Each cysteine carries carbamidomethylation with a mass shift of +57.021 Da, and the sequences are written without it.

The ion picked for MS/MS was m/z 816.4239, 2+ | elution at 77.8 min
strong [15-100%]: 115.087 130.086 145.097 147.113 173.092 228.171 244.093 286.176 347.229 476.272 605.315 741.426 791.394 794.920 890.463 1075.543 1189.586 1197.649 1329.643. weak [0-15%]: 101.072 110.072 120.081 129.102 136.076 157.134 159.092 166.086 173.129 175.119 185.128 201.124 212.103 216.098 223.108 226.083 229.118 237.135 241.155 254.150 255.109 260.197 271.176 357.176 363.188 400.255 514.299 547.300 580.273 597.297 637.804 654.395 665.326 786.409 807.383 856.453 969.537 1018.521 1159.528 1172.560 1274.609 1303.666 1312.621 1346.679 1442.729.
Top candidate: TAIR[+0.9840]NGQVWEESLK (prob. 0.99)
Mods: citrullination on R4 | Formula: C71H114N20O24 | Calculated monoisotopic mass: 1630.8315 Da | Precursor mass error: +1.1 ppm | Matched intensity: 65% | Backbone bonds with an ion: 12 of 13 | Neutral mass: 1630.833 Da | Residues whose order the peaks leave open: T1-A2
Fragment ions: Q immonium (101.072), y1-H2O (129.102), y1-NH3 (130.086), a2 (145.097), y1 (147.113), internal-AI-CO (157.134), W immonium (159.092), b2 (173.092), internal-SL-CO (173.129), internal-AI (185.128), internal-SL (201.124), y2 (260.197), internal-IR[+0.9840] (271.176), b3 (286.176), y3 (347.229), y4 (476.272), b6-NH3 (597.297), y5 (605.315), y11-NH3 2+ (665.326), y6 (791.394), y7 (890.463), y8 (1018.521), y9 (1075.543), y10-NH3 (1172.560), y10 (1189.586), y11-NH3 (1329.643), y11 (1346.679), y12-NH3 (1442.729)

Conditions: Origin (species): Homo sapiens. Conditions of this sample: material: saliva; clinical group: healthy; fraction: 2. The digest was prepared with trypsin. Spectra were acquired by HCD fragmentation.